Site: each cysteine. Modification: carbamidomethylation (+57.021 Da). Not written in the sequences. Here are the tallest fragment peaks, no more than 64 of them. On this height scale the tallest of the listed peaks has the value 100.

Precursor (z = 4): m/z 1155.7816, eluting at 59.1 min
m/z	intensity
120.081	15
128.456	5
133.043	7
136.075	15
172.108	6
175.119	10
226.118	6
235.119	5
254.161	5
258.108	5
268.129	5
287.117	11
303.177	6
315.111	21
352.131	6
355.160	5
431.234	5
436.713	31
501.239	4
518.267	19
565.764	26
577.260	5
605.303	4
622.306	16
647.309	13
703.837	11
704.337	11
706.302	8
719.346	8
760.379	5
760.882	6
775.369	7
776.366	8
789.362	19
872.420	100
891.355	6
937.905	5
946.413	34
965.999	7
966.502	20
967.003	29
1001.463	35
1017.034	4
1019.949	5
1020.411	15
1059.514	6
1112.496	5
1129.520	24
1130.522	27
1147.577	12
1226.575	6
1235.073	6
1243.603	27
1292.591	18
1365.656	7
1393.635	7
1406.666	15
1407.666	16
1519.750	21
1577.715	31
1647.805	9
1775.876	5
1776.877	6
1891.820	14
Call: RPSYTNGPQEIYIQQGN[+0.9840]GIFGM[+15.9949]IFPGCPSTYQEPQESQQR
Certainty: 0.90
Modified residues: deamidation on N17 and oxidation on M22; Precursor error: -3.2 ppm; Source protein: Glycinin G2 (GY2, P04405); Location: 78-117; Taxon: Glycine max; Precursor neutral mass: 4619.097 Da
Peak identities: 872.420: y(7); 946.413: y(16)++; 436.713: y(7)++; 1577.715: y(13); 1130.522: b(10); 1243.603: b(11); 565.764: b(10)++; 1129.520: y(9); 1519.750: b(13); 315.111: internal-PGC; 789.362: y(13)++; 518.267: y(4); 1292.591: y(10); 1407.666: b(12) isotope; 622.306: b(11)++; 136.075: imm. Y; 120.081: imm. F; 1406.666: b(12); 1891.820: y(16); 647.309: y(5); 704.337: b(12)++ isotope; 703.837: b(12)++; 175.119: y(1); 1647.805: b(14); 776.366: b(7); 719.346: b(6); 706.302: internal-PSTYQE; 133.043: imm. C(cam); 1393.635: y(11); 775.369: y(6); 1776.877: b(15) isotope; 352.131: internal-FGM[+15.9949]; 303.177: y(2); 226.118: internal-PQ; 1059.514: b(19)++; 1235.073: b(22)++; 760.882: b(13)++ isotope; 1226.575: b(11)-NH3; 1775.876: b(15); 577.260: internal-PSTYQ; 937.905: y(16)-NH3++; 254.161: b(2); 760.379: b(13)++; 355.160: internal-PQE; 1019.949: y(17)++; 431.234: y(3); 258.108: internal-QE; 501.239: b(9)++; 605.303: b(5)

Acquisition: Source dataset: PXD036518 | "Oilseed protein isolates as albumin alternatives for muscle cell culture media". Sample details: organism: Glycine max; material: soybean protein isolate; extract: alkaline extraction, acid precipitation, soluble at pH 7.2, ultrafiltration 3 kDa. Peptides were produced with trypsin as the protease. MS instrument: Orbitrap Exploris 480 | fragmentation: HCD.